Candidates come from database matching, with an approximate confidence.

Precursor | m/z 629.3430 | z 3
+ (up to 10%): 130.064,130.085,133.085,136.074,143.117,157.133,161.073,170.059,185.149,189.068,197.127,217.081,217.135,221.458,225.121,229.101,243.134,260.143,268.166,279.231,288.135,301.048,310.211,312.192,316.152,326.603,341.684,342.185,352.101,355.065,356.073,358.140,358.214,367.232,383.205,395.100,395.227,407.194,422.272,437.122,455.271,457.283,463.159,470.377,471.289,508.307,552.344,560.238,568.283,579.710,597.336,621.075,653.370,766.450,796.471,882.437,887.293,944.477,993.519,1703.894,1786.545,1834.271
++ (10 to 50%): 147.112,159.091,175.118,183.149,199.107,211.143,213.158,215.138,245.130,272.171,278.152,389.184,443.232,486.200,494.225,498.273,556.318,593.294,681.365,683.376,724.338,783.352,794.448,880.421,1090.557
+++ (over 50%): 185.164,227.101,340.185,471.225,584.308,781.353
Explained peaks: 147.11 y1, 278.15 y2, 407.19 y3, 494.23 y4, 593.29 y5, 724.34 y6, 781.35 y7, 880.42 y8, 993.52 y9, 1090.56 y10, 213.16 b2, 310.21 b3, 552.34 b5, 683.38 b6, 796.47 b7, 130.09 y1-NH3, 260.14 y2-H2O, 389.18 y3-H2O, 185.16 a2, 288.14 internal-VGM, 316.15 internal-VSE, 340.19 internal-PEI, 342.19 internal-MIP, 358.21 internal-IMI, 367.23 internal-PLVG, 471.23 internal-PEIM, 498.27 internal-PLVGM, 584.31 internal-PEIMI, 597.34 internal-PLVGMV, 681.37 internal-PEIMIP
Likeliest peptide: IVPEIMIPLVGMVSEMK
Estimated confidence: 99%
Other possibilities: nothing close
Calculated monoisotopic mass: 1885.0127 Da
Precursor error: -2.9 ppm
Matched intensity: 56%
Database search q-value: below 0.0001
Source protein: Pyruvate, phosphate dikinase (ppdK, A0A0K2GF53)
Protein positions: 724-740
Observed mass: 1885.007 Da

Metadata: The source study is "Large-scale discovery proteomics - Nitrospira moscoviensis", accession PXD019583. Organism(s): Nitrospira moscoviensis. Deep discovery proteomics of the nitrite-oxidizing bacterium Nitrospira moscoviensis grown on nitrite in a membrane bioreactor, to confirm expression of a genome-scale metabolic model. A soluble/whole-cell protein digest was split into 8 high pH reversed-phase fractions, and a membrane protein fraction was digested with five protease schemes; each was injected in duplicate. Recorded for this sample: run type: fraction series; strain: M-1; genome: NZ_CP011801.1; material: cells; medium: NOB mineral salts medium with nitrite; setting: membrane bioreactor, steady state; extract: soluble protein fraction, high pH reversed-phase fractionated; fraction: high pH fraction 8. Cleaved with trypsin. Run on Q Exactive.